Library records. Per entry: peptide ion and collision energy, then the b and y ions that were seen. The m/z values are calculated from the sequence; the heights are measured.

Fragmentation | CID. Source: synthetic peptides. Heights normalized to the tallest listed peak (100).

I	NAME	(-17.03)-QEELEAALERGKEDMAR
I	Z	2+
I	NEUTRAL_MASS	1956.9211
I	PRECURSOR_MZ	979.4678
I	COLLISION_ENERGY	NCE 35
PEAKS
370.124; 6.0% (b3) / 377.197; 17.0% (y3) / 483.209; 10.0% (b4) / 492.223; 7.0% (y4) /
576.780; 1.0% (b10^2) / 602.809; 3.0% (y10^2) / 612.251; 13.0% (b5) / 621.266; 12.0% (y5) /
638.327; 5.0% (y11^2) / 673.846; 6.0% (y12^2) / 683.288; 27.0% (b6) / 738.367; 2.0% (y13^2) /
749.361; 6.0% (y6) / 754.325; 40.0% (b7) / 791.373; 17.0% (b14^2) / 794.909; 4.0% (y14^2) /
806.383; 100.0% (y7) / 856.893; 1.0% (b15^2) / 859.431; 6.0% (y15^2) / 867.409; 18.0% (b8) /
923.952; 2.0% (y16^2) / 962.484; 36.0% (y8) / 996.452; 1.0% (b9) / 1091.526; 13.0% (y9) /
1204.610; 7.0% (y10) / 1275.647; 8.0% (y11) / 1346.685; 2.0% (y12) / 1466.712; 3.0% (b13) /
1581.739; 7.0% (b14)

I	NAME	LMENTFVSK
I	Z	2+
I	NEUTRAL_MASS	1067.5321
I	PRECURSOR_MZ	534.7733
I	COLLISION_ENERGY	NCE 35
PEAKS
234.145; 8.0% (y2) / 245.132; 23.0% (b2) / 333.213; 5.0% (y3) / 374.174; 5.0% (b3) /
412.711; 2.0% (y7^2) / 478.231; 15.0% (y8^2) / 480.282; 7.0% (y4) / 488.217; 4.0% (b4) /
581.329; 6.0% (y5) / 589.265; 2.0% (b5) / 695.372; 18.0% (y6) / 736.333; 2.0% (b6) /
824.415; 100.0% (y7) / 835.402; 4.0% (b7) / 922.434; 1.0% (b8) / 955.455; 9.0% (y8)

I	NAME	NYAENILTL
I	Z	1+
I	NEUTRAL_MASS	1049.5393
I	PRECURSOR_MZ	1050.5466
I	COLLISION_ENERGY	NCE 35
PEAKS
346.234; 1.0% (y3) / 349.151; 1.0% (b3) / 478.193; 4.0% (b4) / 573.361; 5.0% (y5) /
592.236; 10.0% (b5) / 702.403; 6.0% (y6) / 705.320; 100.0% (b6) / 773.440; 16.0% (y7) /
818.404; 70.0% (b7) / 919.452; 66.0% (b8) / 936.504; 3.0% (y8)

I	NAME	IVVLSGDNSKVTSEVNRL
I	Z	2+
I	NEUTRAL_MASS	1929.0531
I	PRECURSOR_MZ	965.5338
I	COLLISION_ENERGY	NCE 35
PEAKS
312.228; 10.0% (b3) / 402.246; 9.0% (y3) / 425.312; 5.0% (b4) / 501.314; 18.0% (y4) /
507.285; 1.0% (b10^2) / 512.344; 3.0% (b5) / 566.820; 2.0% (y10^2) / 569.366; 2.0% (b6) /
623.841; 4.0% (y11^2) / 630.357; 12.0% (y5) / 681.355; 2.0% (y12^2) / 684.393; 12.0% (b7) /
709.865; 10.0% (y13^2) / 717.389; 30.0% (y6) / 753.381; 33.0% (y14^2) / 798.436; 4.0% (b8) /
809.923; 62.0% (y15^2) / 818.437; 89.0% (y7) / 821.936; 3.0% (b16^2) / 859.458; 100.0% (y16^2) /
885.468; 12.0% (b9) / 899.987; 36.0% (b17^2) / 908.992; 36.0% (y17^2) / 917.505; 57.0% (y8) /
1013.563; 7.0% (b10) / 1045.600; 24.0% (y9) / 1112.631; 41.0% (b11) / 1132.632; 23.0% (y10) /
1213.679; 10.0% (b12) / 1246.675; 53.0% (y11) / 1300.711; 5.0% (b13) / 1361.702; 14.0% (y12) /
1418.723; 35.0% (y13) / 1429.753; 7.0% (b14) / 1505.755; 50.0% (y14) / 1528.822; 5.0% (b15) /
1618.839; 16.0% (y15) / 1642.865; 2.0% (b16) / 1717.908; 5.0% (y16)

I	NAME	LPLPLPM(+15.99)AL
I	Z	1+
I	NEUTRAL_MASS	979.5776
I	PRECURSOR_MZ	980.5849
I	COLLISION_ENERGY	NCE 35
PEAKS
324.228; 5.0% (b3) / 350.174; 1.0% (y3) / 421.281; 7.0% (b4) / 447.227; 88.0% (y4) /
534.365; 43.0% (b5) / 560.311; 4.0% (y5) / 631.418; 2.0% (b6) / 657.364; 100.0% (y6) /
770.448; 18.0% (y7) / 778.453; 8.0% (b7) / 849.490; 63.0% (b8) / 867.501; 13.0% (y8)